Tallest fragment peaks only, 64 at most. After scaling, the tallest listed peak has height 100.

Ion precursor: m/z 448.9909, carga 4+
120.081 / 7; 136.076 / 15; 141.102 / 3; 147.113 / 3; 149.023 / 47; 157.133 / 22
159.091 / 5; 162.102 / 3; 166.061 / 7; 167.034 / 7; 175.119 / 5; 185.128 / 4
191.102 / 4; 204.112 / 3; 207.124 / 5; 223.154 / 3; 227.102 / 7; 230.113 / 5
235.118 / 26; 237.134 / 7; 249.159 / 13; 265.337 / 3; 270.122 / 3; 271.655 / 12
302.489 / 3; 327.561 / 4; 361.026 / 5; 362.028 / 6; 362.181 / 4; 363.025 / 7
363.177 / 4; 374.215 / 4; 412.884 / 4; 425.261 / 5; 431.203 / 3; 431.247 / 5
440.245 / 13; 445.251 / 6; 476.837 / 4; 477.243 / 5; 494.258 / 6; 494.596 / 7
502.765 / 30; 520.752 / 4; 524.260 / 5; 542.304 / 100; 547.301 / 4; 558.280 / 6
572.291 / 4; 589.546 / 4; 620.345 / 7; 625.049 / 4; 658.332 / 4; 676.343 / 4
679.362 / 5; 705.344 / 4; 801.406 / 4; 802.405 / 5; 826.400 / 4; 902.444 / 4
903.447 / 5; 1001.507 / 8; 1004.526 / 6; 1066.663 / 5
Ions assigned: 175.119 [y1] | 374.215 [y3] | 445.251 [y4] | 542.304 [y5] | 271.655 [y5(2+)] | 679.362 [y6] | 1004.526 [y9] | 502.765 [y9(2+)] | 494.258 [y13(3+)] | 185.128 [b2] | 547.301 [b6] | 558.280 [y10-H2O(2+)] | 801.406 [b16-NH3(2+)] | 157.133 [a2] | 363.177 [int GAPH] | 477.243 [int PHIE] | 494.596 [y13(3+) 13C]
Sequences that fit:
1. LAGAPHIEPEVHPAAQR - 99%
Molecular formula: C79H125N25O23
Calculated mass: 1791.9380 Da
Error: -2.0 ppm
Intensity explained: 43%
Bond coverage: 9 of 16
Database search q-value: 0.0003
Observed mass: 1791.934 Da

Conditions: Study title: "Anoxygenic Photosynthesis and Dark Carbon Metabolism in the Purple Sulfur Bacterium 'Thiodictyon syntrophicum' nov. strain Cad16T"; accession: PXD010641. Source organism: Candidatus Thiodictyon syntrophicum str. Cad16. Conditions of this sample: strain: Cad16T; genome: GCA_002813775.1; material: cells from in situ dialysis bag culture; medium: autotrophic Pfennig's medium II; setting: Lake Cadagno chemocline, in situ. The protease here was trypsin. Instrument: Q Exactive, HCD.